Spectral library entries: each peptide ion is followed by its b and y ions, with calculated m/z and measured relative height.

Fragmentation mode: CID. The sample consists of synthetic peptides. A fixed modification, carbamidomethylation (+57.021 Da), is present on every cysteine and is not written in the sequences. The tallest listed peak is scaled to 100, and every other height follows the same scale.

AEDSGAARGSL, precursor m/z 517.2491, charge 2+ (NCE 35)
mass_to_charge=201.087 ab=28 id=b2
mass_to_charge=219.134 ab=6 id=y2
mass_to_charge=276.155 ab=8 id=y3
mass_to_charge=316.114 ab=28 id=b3
mass_to_charge=316.180 ab=28 id=y7^2+
mass_to_charge=359.696 ab=1 id=y8^2+
mass_to_charge=379.675 ab=6 id=b8^2+
mass_to_charge=403.146 ab=22 id=b4
mass_to_charge=408.186 ab=21 id=b9^2+
mass_to_charge=417.209 ab=4 id=y9^2+
mass_to_charge=432.257 ab=31 id=y4
mass_to_charge=451.702 ab=55 id=b10^2+
mass_to_charge=460.167 ab=30 id=b5
mass_to_charge=481.731 ab=9 id=y10^2+
mass_to_charge=503.294 ab=53 id=y5
mass_to_charge=531.205 ab=14 id=b6
mass_to_charge=574.331 ab=31 id=y6
mass_to_charge=602.242 ab=11 id=b7
mass_to_charge=631.352 ab=55 id=y7
mass_to_charge=718.384 ab=39 id=y8
mass_to_charge=758.343 ab=22 id=b8
mass_to_charge=815.364 ab=17 id=b9
mass_to_charge=833.411 ab=100 id=y9
mass_to_charge=902.396 ab=23 id=b10

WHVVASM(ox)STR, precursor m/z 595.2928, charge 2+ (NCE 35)
mass_to_charge=175.119 ab=1 id=y1
mass_to_charge=276.167 ab=1 id=y2
mass_to_charge=297.163 ab=1 id=b5^2+
mass_to_charge=299.137 ab=1 id=y5^2+
mass_to_charge=324.146 ab=79 id=b2
mass_to_charge=363.199 ab=3 id=y3
mass_to_charge=384.189 ab=1 id=y7^2+
mass_to_charge=414.197 ab=1 id=b7^2+
mass_to_charge=423.214 ab=51 id=b3
mass_to_charge=502.253 ab=27 id=y9^2+
mass_to_charge=508.237 ab=1 id=b9^2+
mass_to_charge=510.234 ab=3 id=y4
mass_to_charge=522.282 ab=14 id=b4
mass_to_charge=593.319 ab=1 id=b5
mass_to_charge=597.266 ab=1 id=y5
mass_to_charge=668.303 ab=27 id=y6
mass_to_charge=680.352 ab=2 id=b6
mass_to_charge=767.372 ab=68 id=y7
mass_to_charge=827.387 ab=1 id=b7
mass_to_charge=866.440 ab=100 id=y8
mass_to_charge=914.419 ab=2 id=b8
mass_to_charge=1003.499 ab=1 id=y9
mass_to_charge=1015.467 ab=2 id=b9

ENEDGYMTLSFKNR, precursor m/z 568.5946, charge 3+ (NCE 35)
mass_to_charge=175.119 ab=1 id=y1
mass_to_charge=209.132 ab=4 id=y3^2+
mass_to_charge=244.093 ab=2 id=b2
mass_to_charge=282.666 ab=3 id=y4^2+
mass_to_charge=289.162 ab=1 id=y2
mass_to_charge=326.182 ab=19 id=y5^2+
mass_to_charge=373.135 ab=1 id=b3
mass_to_charge=382.724 ab=12 id=y6^2+
mass_to_charge=417.257 ab=2 id=y3
mass_to_charge=433.248 ab=34 id=y7^2+
mass_to_charge=488.162 ab=4 id=b4
mass_to_charge=498.768 ab=74 id=y8^2+
mass_to_charge=545.184 ab=7 id=b5
mass_to_charge=564.325 ab=1 id=y4
mass_to_charge=580.300 ab=16 id=y9^2+
mass_to_charge=608.811 ab=100 id=y10^2+
mass_to_charge=651.357 ab=1 id=y5
mass_to_charge=666.324 ab=87 id=y11^2+
mass_to_charge=708.247 ab=1 id=b6
mass_to_charge=708.311 ab=1 id=b12^2+
mass_to_charge=730.846 ab=45 id=y12^2+
mass_to_charge=764.441 ab=1 id=y6
mass_to_charge=839.288 ab=1 id=b7
mass_to_charge=865.489 ab=1 id=y7
mass_to_charge=940.335 ab=1 id=b8
mass_to_charge=996.530 ab=1 id=y8
mass_to_charge=1053.419 ab=1 id=b9
mass_to_charge=1140.451 ab=1 id=b10
mass_to_charge=1159.593 ab=1 id=y9
mass_to_charge=1287.520 ab=1 id=b11

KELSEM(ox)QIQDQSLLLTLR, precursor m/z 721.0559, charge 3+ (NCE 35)
mass_to_charge=258.145 ab=2 id=b2
mass_to_charge=288.203 ab=13 id=y2
mass_to_charge=294.155 ab=1 id=b5^2+
mass_to_charge=308.213 ab=1 id=y5^2+
mass_to_charge=367.673 ab=2 id=b6^2+
mass_to_charge=371.229 ab=12 id=b3
mass_to_charge=389.251 ab=65 id=y3
mass_to_charge=408.271 ab=1 id=y7^2+
mass_to_charge=431.702 ab=9 id=b7^2+
mass_to_charge=458.261 ab=5 id=b4
mass_to_charge=472.300 ab=4 id=y8^2+
mass_to_charge=488.244 ab=16 id=b8^2+
mass_to_charge=502.335 ab=93 id=y4
mass_to_charge=529.814 ab=6 id=y9^2+
mass_to_charge=552.274 ab=22 id=b9^2+
mass_to_charge=587.304 ab=15 id=b5
mass_to_charge=609.787 ab=16 id=b10^2+
mass_to_charge=615.419 ab=100 id=y5
mass_to_charge=650.385 ab=11 id=y11^2+
mass_to_charge=673.816 ab=24 id=b11^2+
mass_to_charge=714.414 ab=1 id=y12^2+
mass_to_charge=728.503 ab=50 id=y6
mass_to_charge=734.339 ab=11 id=b6
mass_to_charge=773.875 ab=52 id=b13^2+
mass_to_charge=787.932 ab=10 id=y13^2+
mass_to_charge=815.535 ab=57 id=y7
mass_to_charge=830.417 ab=86 id=b14^2+
mass_to_charge=852.453 ab=4 id=y14^2+
mass_to_charge=862.398 ab=25 id=b7
mass_to_charge=895.969 ab=6 id=y15^2+
mass_to_charge=937.482 ab=31 id=b16^2+
mass_to_charge=943.594 ab=21 id=y8
mass_to_charge=952.512 ab=6 id=y16^2+
mass_to_charge=975.482 ab=36 id=b8
mass_to_charge=994.024 ab=5 id=b17^2+
mass_to_charge=1017.033 ab=2 id=y17^2+
mass_to_charge=1058.620 ab=34 id=y9
mass_to_charge=1103.540 ab=13 id=b9
mass_to_charge=1186.679 ab=26 id=y10
mass_to_charge=1218.567 ab=9 id=b10
mass_to_charge=1299.763 ab=1 id=y11
mass_to_charge=1346.626 ab=1 id=b11
mass_to_charge=1427.822 ab=1 id=y12
mass_to_charge=1433.658 ab=1 id=b12
mass_to_charge=1546.742 ab=1 id=b13
mass_to_charge=1659.826 ab=1 id=b14

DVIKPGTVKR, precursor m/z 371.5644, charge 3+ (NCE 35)
mass_to_charge=152.111 ab=1 id=y2^2+
mass_to_charge=175.119 ab=16 id=y1
mass_to_charge=201.645 ab=1 id=y3^2+
mass_to_charge=215.103 ab=20 id=b2
mass_to_charge=252.169 ab=1 id=y4^2+
mass_to_charge=277.171 ab=1 id=b5^2+
mass_to_charge=280.679 ab=2 id=y5^2+
mass_to_charge=303.214 ab=4 id=y2
mass_to_charge=305.682 ab=5 id=b6^2+
mass_to_charge=328.187 ab=3 id=b3
mass_to_charge=329.206 ab=13 id=y6^2+
mass_to_charge=393.253 ab=19 id=y7^2+
mass_to_charge=402.282 ab=3 id=y3
mass_to_charge=449.795 ab=100 id=y8^2+
mass_to_charge=469.787 ab=1 id=b9^2+
mass_to_charge=499.329 ab=2 id=y9^2+
mass_to_charge=560.352 ab=1 id=y5
mass_to_charge=610.356 ab=1 id=b6
mass_to_charge=657.404 ab=24 id=y6
mass_to_charge=810.472 ab=1 id=b8

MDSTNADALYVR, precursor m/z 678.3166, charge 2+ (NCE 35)
mass_to_charge=247.075 ab=15 id=b2
mass_to_charge=274.187 ab=24 id=y2
mass_to_charge=334.107 ab=7 id=b3
mass_to_charge=404.222 ab=8 id=y7^2+
mass_to_charge=435.154 ab=8 id=b4
mass_to_charge=437.251 ab=100 id=y3
mass_to_charge=461.243 ab=6 id=y8^2+
mass_to_charge=549.197 ab=20 id=b5
mass_to_charge=550.335 ab=51 id=y4
mass_to_charge=555.283 ab=18 id=y10^2+
mass_to_charge=612.796 ab=14 id=y11^2+
mass_to_charge=620.234 ab=33 id=b6
mass_to_charge=621.372 ab=73 id=y5
mass_to_charge=735.261 ab=18 id=b7
mass_to_charge=736.399 ab=92 id=y6
mass_to_charge=806.299 ab=14 id=b8
mass_to_charge=807.436 ab=59 id=y7
mass_to_charge=919.383 ab=37 id=b9
mass_to_charge=921.479 ab=45 id=y8
mass_to_charge=1022.527 ab=15 id=y9
mass_to_charge=1082.446 ab=15 id=b10
mass_to_charge=1109.559 ab=38 id=y10
mass_to_charge=1181.514 ab=15 id=b11
mass_to_charge=1224.585 ab=9 id=y11

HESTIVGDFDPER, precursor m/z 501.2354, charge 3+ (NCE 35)
mass_to_charge=175.119 ab=7 id=y1
mass_to_charge=201.111 ab=15 id=y3^2+
mass_to_charge=228.098 ab=2 id=b4^2+
mass_to_charge=267.109 ab=3 id=b2
mass_to_charge=304.162 ab=4 id=y2
mass_to_charge=332.158 ab=24 id=y5^2+
mass_to_charge=334.174 ab=88 id=b6^2+
mass_to_charge=354.141 ab=8 id=b3
mass_to_charge=362.685 ab=47 id=b7^2+
mass_to_charge=389.672 ab=19 id=y6^2+
mass_to_charge=401.214 ab=73 id=y3
mass_to_charge=418.183 ab=100 id=y7^2+
mass_to_charge=420.198 ab=38 id=b8^2+
mass_to_charge=455.188 ab=26 id=b4
mass_to_charge=467.717 ab=62 id=y8^2+
mass_to_charge=493.733 ab=68 id=b9^2+
mass_to_charge=516.241 ab=77 id=y4
mass_to_charge=524.259 ab=3 id=y9^2+
mass_to_charge=551.246 ab=28 id=b10^2+
mass_to_charge=568.273 ab=100 id=b5
mass_to_charge=574.783 ab=4 id=y10^2+
mass_to_charge=618.299 ab=4 id=y11^2+
mass_to_charge=663.310 ab=40 id=y5
mass_to_charge=664.294 ab=19 id=b12^2+
mass_to_charge=667.341 ab=74 id=b6
mass_to_charge=724.362 ab=14 id=b7
mass_to_charge=778.337 ab=28 id=y6
mass_to_charge=835.358 ab=58 id=y7
mass_to_charge=839.389 ab=43 id=b8
mass_to_charge=934.427 ab=1 id=y8
mass_to_charge=986.458 ab=1 id=b9
mass_to_charge=1101.485 ab=3 id=b10

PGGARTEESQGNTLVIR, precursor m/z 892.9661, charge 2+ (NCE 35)
mass_to_charge=283.140 ab=5 id=b4
mass_to_charge=288.203 ab=2 id=y2
mass_to_charge=387.271 ab=12 id=y3
mass_to_charge=439.241 ab=15 id=b5
mass_to_charge=443.207 ab=2 id=b9^2+
mass_to_charge=494.283 ab=9 id=y9^2+
mass_to_charge=500.355 ab=22 id=y4
mass_to_charge=507.236 ab=4 id=b10^2+
mass_to_charge=540.289 ab=11 id=b6
mass_to_charge=592.768 ab=7 id=b12^2+
mass_to_charge=601.403 ab=15 id=y5
mass_to_charge=623.325 ab=10 id=y11^2+
mass_to_charge=643.292 ab=19 id=b13^2+
mass_to_charge=669.331 ab=48 id=b7
mass_to_charge=699.834 ab=18 id=b14^2+
mass_to_charge=715.446 ab=21 id=y6
mass_to_charge=749.368 ab=10 id=b15^2+
mass_to_charge=772.468 ab=31 id=y7
mass_to_charge=787.418 ab=16 id=y14^2+
mass_to_charge=798.374 ab=63 id=b8
mass_to_charge=805.910 ab=6 id=b16^2+
mass_to_charge=815.929 ab=6 id=y15^2+
mass_to_charge=844.440 ab=17 id=y16^2+
mass_to_charge=885.406 ab=5 id=b9
mass_to_charge=900.526 ab=8 id=y8
mass_to_charge=987.558 ab=100 id=y9
mass_to_charge=1013.465 ab=21 id=b10
mass_to_charge=1070.486 ab=11 id=b11
mass_to_charge=1116.601 ab=71 id=y10
mass_to_charge=1184.529 ab=28 id=b12
mass_to_charge=1245.643 ab=16 id=y11
mass_to_charge=1285.577 ab=6 id=b13
mass_to_charge=1346.691 ab=30 id=y12
mass_to_charge=1398.661 ab=12 id=b14
mass_to_charge=1497.729 ab=12 id=b15
mass_to_charge=1610.813 ab=48 id=b16

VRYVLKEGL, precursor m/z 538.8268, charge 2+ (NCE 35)
mass_to_charge=189.123 ab=4 id=y2
mass_to_charge=256.177 ab=7 id=b2
mass_to_charge=280.176 ab=1 id=y5^2+
mass_to_charge=316.200 ab=1 id=b5^2+
mass_to_charge=318.166 ab=4 id=y3
mass_to_charge=329.710 ab=1 id=y6^2+
mass_to_charge=380.247 ab=4 id=b6^2+
mass_to_charge=411.242 ab=1 id=y7^2+
mass_to_charge=419.240 ab=3 id=b3
mass_to_charge=444.769 ab=100 id=b7^2+
mass_to_charge=446.261 ab=21 id=y4
mass_to_charge=473.279 ab=45 id=b8^2+
mass_to_charge=489.293 ab=2 id=y8^2+
mass_to_charge=518.309 ab=21 id=b4
mass_to_charge=559.345 ab=9 id=y5
mass_to_charge=631.393 ab=77 id=b5
mass_to_charge=658.413 ab=2 id=y6
mass_to_charge=759.488 ab=79 id=b6
mass_to_charge=821.477 ab=8 id=y7
mass_to_charge=888.530 ab=7 id=b7
mass_to_charge=945.552 ab=2 id=b8
mass_to_charge=977.578 ab=1 id=y8

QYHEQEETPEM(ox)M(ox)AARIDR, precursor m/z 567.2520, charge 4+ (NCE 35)
mass_to_charge=175.119 ab=2 id=y1
mass_to_charge=187.115 ab=1 id=y4^3+
mass_to_charge=202.119 ab=1 id=y3^2+
mass_to_charge=215.098 ab=1 id=b3^2+
mass_to_charge=234.473 ab=1 id=y6^3+
mass_to_charge=279.619 ab=1 id=b4^2+
mass_to_charge=280.169 ab=1 id=y4^2+
mass_to_charge=283.485 ab=1 id=y7^3+
mass_to_charge=290.146 ab=1 id=y2
mass_to_charge=292.129 ab=1 id=b2
mass_to_charge=332.497 ab=1 id=y8^3+
mass_to_charge=343.648 ab=2 id=b5^2+
mass_to_charge=375.511 ab=1 id=y9^3+
mass_to_charge=403.230 ab=2 id=y3
mass_to_charge=407.862 ab=70 id=y10^3+
mass_to_charge=408.170 ab=70 id=b6^2+
mass_to_charge=424.724 ab=3 id=y7^2+
mass_to_charge=429.188 ab=3 id=b3
mass_to_charge=441.545 ab=13 id=y11^3+
mass_to_charge=472.691 ab=11 id=b7^2+
mass_to_charge=484.559 ab=3 id=y12^3+
mass_to_charge=523.215 ab=18 id=b8^2+
mass_to_charge=562.763 ab=1 id=y9^2+
mass_to_charge=570.259 ab=1 id=y14^3+
mass_to_charge=611.289 ab=100 id=y10^2+
mass_to_charge=613.273 ab=8 id=y15^3+
mass_to_charge=621.926 ab=2 id=b15^3+
mass_to_charge=630.368 ab=2 id=y5
mass_to_charge=636.262 ab=2 id=b10^2+
mass_to_charge=659.621 ab=2 id=b16^3+
mass_to_charge=661.813 ab=26 id=y11^2+
mass_to_charge=686.289 ab=3 id=b5
mass_to_charge=701.405 ab=2 id=y6
mass_to_charge=709.780 ab=2 id=b11^2+
mass_to_charge=713.314 ab=8 id=y17^3+
mass_to_charge=726.334 ab=7 id=y12^2+
mass_to_charge=783.298 ab=1 id=b12^2+
mass_to_charge=790.856 ab=5 id=y13^2+
mass_to_charge=815.332 ab=2 id=b6
mass_to_charge=848.441 ab=1 id=y7
mass_to_charge=854.335 ab=1 id=b14^2+
mass_to_charge=854.885 ab=1 id=y14^2+
mass_to_charge=919.406 ab=1 id=y15^2+
mass_to_charge=932.385 ab=1 id=b15^2+
mass_to_charge=944.374 ab=2 id=b7
mass_to_charge=995.476 ab=1 id=y8
mass_to_charge=1045.422 ab=5 id=b8
mass_to_charge=1046.441 ab=3 id=b17^2+

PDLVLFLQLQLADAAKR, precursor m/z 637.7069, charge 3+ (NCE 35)
mass_to_charge=213.087 ab=14 id=b2
mass_to_charge=223.148 ab=1 id=y4^2+
mass_to_charge=303.214 ab=1 id=y2
mass_to_charge=316.180 ab=1 id=y6^2+
mass_to_charge=326.171 ab=22 id=b3
mass_to_charge=372.722 ab=1 id=y7^2+
mass_to_charge=374.251 ab=2 id=y3
mass_to_charge=425.239 ab=12 id=b4
mass_to_charge=436.751 ab=1 id=y8^2+
mass_to_charge=445.288 ab=9 id=y4
mass_to_charge=493.293 ab=6 id=y9^2+
mass_to_charge=538.324 ab=10 id=b5
mass_to_charge=557.322 ab=9 id=y10^2+
mass_to_charge=560.315 ab=5 id=y5
mass_to_charge=613.864 ab=17 id=y11^2+
mass_to_charge=631.352 ab=8 id=y6
mass_to_charge=685.392 ab=10 id=b6
mass_to_charge=687.399 ab=64 id=y12^2+
mass_to_charge=743.941 ab=66 id=y13^2+
mass_to_charge=744.436 ab=100 id=y7
mass_to_charge=793.475 ab=34 id=y14^2+
mass_to_charge=798.476 ab=3 id=b7
mass_to_charge=850.017 ab=70 id=y15^2+
mass_to_charge=872.495 ab=7 id=y8
mass_to_charge=907.530 ab=33 id=y16^2+
mass_to_charge=926.535 ab=4 id=b8
mass_to_charge=985.579 ab=4 id=y9
mass_to_charge=1039.619 ab=1 id=b9
mass_to_charge=1113.637 ab=1 id=y10
mass_to_charge=1167.677 ab=2 id=b10
mass_to_charge=1226.722 ab=1 id=y11
mass_to_charge=1280.761 ab=1 id=b11
mass_to_charge=1351.798 ab=1 id=b12
mass_to_charge=1373.790 ab=1 id=y12
mass_to_charge=1466.825 ab=1 id=b13
mass_to_charge=1486.874 ab=1 id=y13
mass_to_charge=1608.900 ab=1 id=b15

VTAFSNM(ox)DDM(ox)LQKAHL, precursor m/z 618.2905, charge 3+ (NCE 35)
mass_to_charge=201.123 ab=3 id=b2
mass_to_charge=269.161 ab=1 id=y2
mass_to_charge=272.160 ab=1 id=b3
mass_to_charge=298.679 ab=1 id=y5^2+
mass_to_charge=340.198 ab=1 id=y3
mass_to_charge=355.221 ab=1 id=y6^2+
mass_to_charge=419.229 ab=1 id=b4
mass_to_charge=428.739 ab=1 id=y7^2+
mass_to_charge=468.293 ab=1 id=y4
mass_to_charge=486.253 ab=1 id=y8^2+
mass_to_charge=506.261 ab=1 id=b5
mass_to_charge=543.766 ab=1 id=y9^2+
mass_to_charge=596.352 ab=1 id=y5
mass_to_charge=674.305 ab=6 id=y11^2+
mass_to_charge=717.821 ab=25 id=y12^2+
mass_to_charge=757.337 ab=1 id=b13^2+
mass_to_charge=767.339 ab=1 id=b7
mass_to_charge=791.355 ab=31 id=y13^2+
mass_to_charge=826.874 ab=100 id=y14^2+
mass_to_charge=856.471 ab=1 id=y7
mass_to_charge=861.385 ab=1 id=b15^2+
mass_to_charge=877.398 ab=19 id=y15^2+
mass_to_charge=882.366 ab=7 id=b8
mass_to_charge=971.498 ab=1 id=y8
mass_to_charge=997.393 ab=1 id=b9
mass_to_charge=1086.525 ab=1 id=y9
mass_to_charge=1144.429 ab=1 id=b10
mass_to_charge=1385.571 ab=1 id=b12